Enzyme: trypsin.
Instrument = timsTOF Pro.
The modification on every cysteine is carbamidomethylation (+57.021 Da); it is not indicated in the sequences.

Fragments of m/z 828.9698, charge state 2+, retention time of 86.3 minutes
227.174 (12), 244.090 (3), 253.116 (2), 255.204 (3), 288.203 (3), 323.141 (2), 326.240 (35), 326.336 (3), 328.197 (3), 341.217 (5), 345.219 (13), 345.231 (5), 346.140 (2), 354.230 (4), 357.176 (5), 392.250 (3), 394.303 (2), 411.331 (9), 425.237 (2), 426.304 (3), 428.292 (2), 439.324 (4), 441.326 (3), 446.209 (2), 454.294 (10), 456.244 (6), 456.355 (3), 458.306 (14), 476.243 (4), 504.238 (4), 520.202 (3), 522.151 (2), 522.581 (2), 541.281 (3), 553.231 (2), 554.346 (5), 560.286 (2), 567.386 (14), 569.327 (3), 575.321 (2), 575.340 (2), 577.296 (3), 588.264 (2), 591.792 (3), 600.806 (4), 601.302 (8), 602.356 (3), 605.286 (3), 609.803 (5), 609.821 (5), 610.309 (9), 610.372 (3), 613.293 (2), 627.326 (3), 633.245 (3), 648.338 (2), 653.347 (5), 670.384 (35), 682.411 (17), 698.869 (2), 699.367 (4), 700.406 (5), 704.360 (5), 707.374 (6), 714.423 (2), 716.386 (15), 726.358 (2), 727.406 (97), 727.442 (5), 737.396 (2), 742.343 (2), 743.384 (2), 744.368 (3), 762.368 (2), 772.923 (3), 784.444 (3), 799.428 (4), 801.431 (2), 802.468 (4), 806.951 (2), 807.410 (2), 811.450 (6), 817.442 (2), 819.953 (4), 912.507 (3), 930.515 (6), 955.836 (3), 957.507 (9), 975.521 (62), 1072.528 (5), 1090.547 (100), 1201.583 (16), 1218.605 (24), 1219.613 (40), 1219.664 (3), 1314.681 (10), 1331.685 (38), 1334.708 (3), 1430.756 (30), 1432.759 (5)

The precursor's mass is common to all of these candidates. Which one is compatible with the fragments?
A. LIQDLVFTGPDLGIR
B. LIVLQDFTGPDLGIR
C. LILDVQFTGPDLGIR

B, peptide LIVLQDFTGPDLGIR.

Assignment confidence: confident
Ions assigned: y2 (288.203), y3 (345.219), y4 (458.306), y6 (670.384), y7 (727.406), y9 (975.521), y10 (1090.547), y11 (1218.605), y11++ (609.803), y12 (1331.685), y13 (1430.756), b2 (227.174), b3 (326.240), b4 (439.324), b5 (567.386), b6 (682.411), y3-NH3 (328.197), y9-H2O (957.507), y10-H2O (1072.528), y11-NH3 (1201.583), y11-H2O++ (600.806), y13-NH3++ (707.374), b8-H2O (912.507), a4 (411.331), precursor-H2O++ (819.953), QD internal (244.090), VLQ internal (341.217), LQD internal (357.176), VLQD internal (456.244)